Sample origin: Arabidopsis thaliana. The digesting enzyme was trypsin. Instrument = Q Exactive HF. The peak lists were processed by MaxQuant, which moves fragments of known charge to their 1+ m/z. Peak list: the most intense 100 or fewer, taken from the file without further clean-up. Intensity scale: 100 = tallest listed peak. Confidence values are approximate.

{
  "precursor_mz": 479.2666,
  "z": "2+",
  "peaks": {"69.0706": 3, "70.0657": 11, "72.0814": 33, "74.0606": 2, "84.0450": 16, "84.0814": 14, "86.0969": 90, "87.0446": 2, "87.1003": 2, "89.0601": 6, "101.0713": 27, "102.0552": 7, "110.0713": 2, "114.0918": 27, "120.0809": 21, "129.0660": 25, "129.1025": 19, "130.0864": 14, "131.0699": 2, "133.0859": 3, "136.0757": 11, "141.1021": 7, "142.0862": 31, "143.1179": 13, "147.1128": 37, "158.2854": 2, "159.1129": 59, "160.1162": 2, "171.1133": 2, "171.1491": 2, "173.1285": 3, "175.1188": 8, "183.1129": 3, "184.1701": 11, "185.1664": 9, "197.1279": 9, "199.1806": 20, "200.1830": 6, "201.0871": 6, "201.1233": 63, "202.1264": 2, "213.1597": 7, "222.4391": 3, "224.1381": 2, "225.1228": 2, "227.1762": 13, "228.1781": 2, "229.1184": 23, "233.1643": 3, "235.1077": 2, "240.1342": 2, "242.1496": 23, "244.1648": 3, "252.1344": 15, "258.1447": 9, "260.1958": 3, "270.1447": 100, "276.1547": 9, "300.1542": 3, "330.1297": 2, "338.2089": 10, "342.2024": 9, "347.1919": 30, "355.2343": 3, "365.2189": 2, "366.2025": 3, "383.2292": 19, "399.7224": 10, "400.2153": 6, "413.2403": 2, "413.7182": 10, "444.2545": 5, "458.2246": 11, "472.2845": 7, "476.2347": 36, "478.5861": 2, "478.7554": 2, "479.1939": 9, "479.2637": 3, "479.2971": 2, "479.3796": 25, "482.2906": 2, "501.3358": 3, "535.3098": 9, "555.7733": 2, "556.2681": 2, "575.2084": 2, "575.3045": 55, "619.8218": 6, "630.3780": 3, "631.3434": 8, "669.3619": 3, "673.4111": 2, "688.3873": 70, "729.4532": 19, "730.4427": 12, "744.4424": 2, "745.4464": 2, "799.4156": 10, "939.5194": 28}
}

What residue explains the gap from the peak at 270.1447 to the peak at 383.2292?
Subtraction gives 113.0845, which matches the residue mass of leucine or isoleucine (L/I) (113.0841).

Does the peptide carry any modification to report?
Yes, formylation on the N-terminus.

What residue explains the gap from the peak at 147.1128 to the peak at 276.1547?
For a gap of 129.0419, the match is glutamate (E), with residue mass 129.0426.

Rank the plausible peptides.
(fo)-LQLVEAEK
Assignment confidence: 85%

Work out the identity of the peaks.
{"270.14": "b2", "86.10": "imm. L/I", "688.39": "y6", "201.12": "internal VE-CO", "575.30": "y5", "147.11": "y1", "476.23": "y4", "72.08": "imm. V", "142.09": "b1", "347.19": "y3", "114.09": "a1", "101.07": "imm. Q", "229.12": "internal VE", "242.15": "a2", "129.10": "y1-H2O", "383.23": "b3", "84.05": "imm. E-H2O", "252.13": "b2-H2O", "130.09": "y1-NH3", "84.08": "imm. K-NH3", "458.22": "y4-H2O", "399.72": "y7-H2O(2+)", "799.42": "y7-NH3", "276.15": "y2", "258.14": "y2-H2O", "342.20": "internal LVE", "185.17": "internal LV-CO", "102.06": "imm. E", "213.16": "internal LV", "201.09": "internal EA", "400.22": "y7-NH3(2+)", "366.20": "b3-NH3", "300.15": "internal VEA", "479.26": "precursor(2+)", "355.23": "a3", "87.10": "imm. L/I M+1", "330.13": "internal EAE", "365.22": "b3-H2O", "202.13": "internal VE-CO M+1", "413.24": "internal LVEA"}

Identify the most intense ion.
It is b2 at m/z 270.1447: the first 2 residues (LQ), charge 1+.

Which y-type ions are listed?
y1, y2, y3, y4, y5 and y6.